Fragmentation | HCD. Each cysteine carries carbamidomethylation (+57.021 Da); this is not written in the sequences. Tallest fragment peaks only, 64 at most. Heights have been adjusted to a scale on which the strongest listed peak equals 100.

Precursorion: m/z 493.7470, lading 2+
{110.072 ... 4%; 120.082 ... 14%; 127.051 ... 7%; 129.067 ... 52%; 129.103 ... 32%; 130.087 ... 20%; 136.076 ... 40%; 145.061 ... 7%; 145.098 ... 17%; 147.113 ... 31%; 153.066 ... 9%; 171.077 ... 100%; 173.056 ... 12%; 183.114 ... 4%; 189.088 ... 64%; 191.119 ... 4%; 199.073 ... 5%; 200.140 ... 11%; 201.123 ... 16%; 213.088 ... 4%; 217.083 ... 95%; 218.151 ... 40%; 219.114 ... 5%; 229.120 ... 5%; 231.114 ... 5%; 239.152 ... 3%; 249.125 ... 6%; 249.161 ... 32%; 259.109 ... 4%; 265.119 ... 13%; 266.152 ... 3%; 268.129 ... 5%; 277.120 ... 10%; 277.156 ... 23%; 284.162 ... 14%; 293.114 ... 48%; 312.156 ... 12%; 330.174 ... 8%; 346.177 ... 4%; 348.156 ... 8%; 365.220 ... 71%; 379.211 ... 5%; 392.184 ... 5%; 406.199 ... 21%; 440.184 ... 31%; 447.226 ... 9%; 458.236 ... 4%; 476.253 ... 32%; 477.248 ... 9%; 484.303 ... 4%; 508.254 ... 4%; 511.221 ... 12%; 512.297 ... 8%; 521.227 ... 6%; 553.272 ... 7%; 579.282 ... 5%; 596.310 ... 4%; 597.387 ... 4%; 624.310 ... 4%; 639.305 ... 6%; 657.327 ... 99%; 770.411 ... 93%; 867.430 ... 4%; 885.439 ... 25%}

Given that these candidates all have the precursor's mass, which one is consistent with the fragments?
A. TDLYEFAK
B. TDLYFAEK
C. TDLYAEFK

A, i.e. TDLYEFAK.

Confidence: 99%
Peak assignments: {"y5": 657.33, "b2": 217.08, "y6": 770.41, "y3": 365.22, "a2": 189.09, "int. YE": 293.11, "Y immonium": 136.08, "y2": 218.15, "int. LY-CO": 249.16, "y4-H2O": 476.25, "y1-H2O": 129.10, "y1": 147.11, "int. YEF": 440.18, "y7": 885.44, "int. LY": 277.16, "int. LYE": 406.20, "y1-NH3": 130.09, "y2-NH3": 201.12, "F immonium": 120.08, "int. YE-CO": 265.12, "int. YEFA": 511.22, "b3-H2O": 312.16, "y2-H2O": 200.14, "int. EF": 277.12, "int. EFA": 348.16, "int. LYEF": 553.27, "int. DLYE": 521.23, "int. EF-CO": 249.13, "b2-H2O": 199.07, "int. FA": 219.11, "int. DL": 229.12, "int. DLY": 392.18, "y7-H2O": 867.43, "int. EF-H2O": 259.11, "int. FA-CO": 191.12}